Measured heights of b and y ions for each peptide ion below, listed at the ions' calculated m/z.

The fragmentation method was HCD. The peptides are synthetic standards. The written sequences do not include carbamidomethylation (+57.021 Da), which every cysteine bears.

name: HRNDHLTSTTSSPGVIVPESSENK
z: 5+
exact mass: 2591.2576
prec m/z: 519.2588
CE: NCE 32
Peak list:
(147.113 9) = y_1 | (261.156 17) = y_2 | (282.635 2) = y_5 2+ | (330.652 7) = b_5 2+ | (387.194 13) = b_6 2+
(390.198 4) = y_3 | (395.682 61) = y_7 2+ | (437.718 17) = b_7 2+ | (445.217 2) = y_8 2+ | (477.230 14) = y_4
(481.234 13) = b_8 2+ | (497.903 4) = b_14 3+ | (523.237 25) = b_4 | (531.757 8) = b_9 2+ | (564.262 65) = y_5
(568.620 2) = b_16 3+ | (582.281 10) = b_10 2+ | (625.797 9) = b_11 2+ | (628.330 6) = y_12 2+ | (660.296 42) = b_5
(669.313 14) = b_12 2+ | (693.305 19) = y_6 | (717.840 2) = b_13 2+ | (746.350 59) = b_14 2+ | (773.380 17) = b_6
(790.358 100) = y_7 | (795.885 35) = b_15 2+ | (852.427 7) = b_16 2+ | (874.428 3) = b_7 | (889.426 13) = y_8
(1002.510 7) = y_9
//

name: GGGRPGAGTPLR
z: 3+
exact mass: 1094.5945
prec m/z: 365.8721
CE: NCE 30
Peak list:
(115.050 10) = b_2 | (164.590 2) = b_4 2+ | (175.119 48) = y_1 | (193.132 35) = y_3 2+ | (213.116 2) = b_5 2+
(241.627 2) = b_6 2+ | (243.655 2) = y_4 2+ | (277.146 10) = b_7 2+ | (288.203 24) = y_2 | (305.656 5) = b_8 2+
(328.173 15) = b_4 | (356.180 4) = b_9 2+ | (384.722 3) = y_8 2+ | (385.256 100) = y_3 | (425.226 7) = b_5
(462.772 2) = y_9 2+ | (486.303 6) = y_4 | (491.283 36) = y_10 2+ | (519.794 13) = y_11 2+ | (543.325 16) = y_5
(553.284 20) = b_7 | (610.306 32) = b_8 | (614.362 1) = y_6 | (671.383 3) = y_7 | (711.353 3) = b_9
(768.436 7) = y_8
//

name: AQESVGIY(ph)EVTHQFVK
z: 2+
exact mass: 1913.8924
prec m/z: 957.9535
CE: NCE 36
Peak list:
(147.113 20) = y_1 | (200.103 100) = b_2 | (246.181 9) = y_2 | (329.146 25) = b_3 | (393.250 12) = y_3
(416.178 11) = b_4 | (521.308 15) = y_4 | (615.781 3) = y_9 2+ | (658.367 35) = y_5 | (700.834 11) = y_11 2+
(759.415 29) = y_6 | (858.483 11) = y_7 | (987.526 10) = y_8 | (1156.492 4) = b_10 | (1230.555 22) = y_9
(1400.661 30) = y_11
//

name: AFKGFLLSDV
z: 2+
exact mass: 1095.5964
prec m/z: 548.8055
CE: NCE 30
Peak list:
(118.086 60) = y_1 | (219.113 16) = b_2 | (233.113 100) = y_2 | (320.145 39) = y_3 | (332.694 7) = b_6 2+
(389.237 7) = b_7 2+ | (404.229 7) = b_4 | (432.753 4) = b_8 2+ | (433.229 14) = y_4 | (546.313 5) = y_5
(551.298 18) = b_5 | (664.382 82) = b_6 | (777.466 53) = b_7 | (864.498 20) = b_8 | (878.498 24) = y_8
(979.525 42) = b_9
//

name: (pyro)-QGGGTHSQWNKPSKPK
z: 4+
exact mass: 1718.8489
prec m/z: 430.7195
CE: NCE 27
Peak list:
(147.113 2) = y_1 | (169.061 49) = b_2 | (226.082 2) = b_3 | (244.166 10) = y_2 | (261.109 2) = b_6 2+
(278.676 13) = y_5 2+ | (283.104 3) = b_4 | (342.724 3) = y_6 2+ | (372.261 2) = y_3 | (384.151 1) = b_5
(399.745 7) = y_7 2+ | (400.556 2) = y_10 3+ | (446.242 13) = y_11 3+ | (459.293 4) = y_4 | (479.925 26) = y_12 3+
(492.785 18) = y_8 2+ | (498.932 52) = y_13 3+ | (517.939 100) = y_14 3+ | (521.210 3) = b_6 | (536.946 65) = y_15 3+
(556.345 52) = y_5 | (556.814 2) = y_9 2+ | (600.330 17) = y_10 2+ | (608.242 2) = b_7 | (668.860 4) = y_11 2+
(684.440 4) = y_6 | (736.301 5) = b_8 | (798.483 2) = y_7 | (922.380 1) = b_9
//

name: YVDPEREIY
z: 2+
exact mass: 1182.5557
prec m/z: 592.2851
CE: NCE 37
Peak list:
(182.081 6) = y_1 | (263.139 7) = b_2 | (378.166 3) = b_3 | (403.706 2) = y_6 2+ | (580.309 8) = y_4
(709.352 4) = y_5 | (760.362 1) = b_6 | (806.404 100) = y_6 | (889.405 4) = b_7 | (921.431 18) = y_7
(1020.500 3) = y_8
//

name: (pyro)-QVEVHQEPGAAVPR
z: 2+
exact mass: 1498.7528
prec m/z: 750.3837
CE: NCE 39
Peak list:
(175.119 12) = y_1 | (211.108 11) = b_2 | (272.172 26) = y_2 | (334.198 2) = y_7 2+ | (340.150 17) = b_3
(371.240 4) = y_3 | (439.219 2) = b_4 | (442.277 5) = y_4 | (494.230 2) = b_9 2+ | (513.314 4) = y_5
(531.278 9) = y_10 2+ | (570.336 6) = y_6 | (576.278 20) = b_5 | (667.389 100) = y_7 | (704.336 13) = b_6
(796.431 30) = y_8 | (833.379 9) = b_7 | (924.490 36) = y_9 | (987.453 2) = b_9 | (1058.490 2) = b_10
(1061.549 20) = y_10 | (1129.527 1) = b_11 | (1160.617 1) = y_11
//

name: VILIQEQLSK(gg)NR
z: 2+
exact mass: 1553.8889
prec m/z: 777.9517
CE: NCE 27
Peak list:
(175.119 6) = y_1 | (213.160 44) = b_2 | (289.162 14) = y_2 | (326.244 70) = b_3 | (439.328 13) = b_4
(531.300 15) = y_3 | (558.791 7) = y_8 2+ | (567.386 7) = b_5 | (615.333 28) = y_9 2+ | (618.332 49) = y_4
(671.875 34) = y_10 2+ | (731.416 21) = y_5 | (824.488 7) = b_7 | (859.474 29) = y_6 | (937.572 6) = b_8
(988.517 63) = y_7 | (1116.576 100) = y_8 | (1229.660 40) = y_9 | (1342.744 19) = y_10
//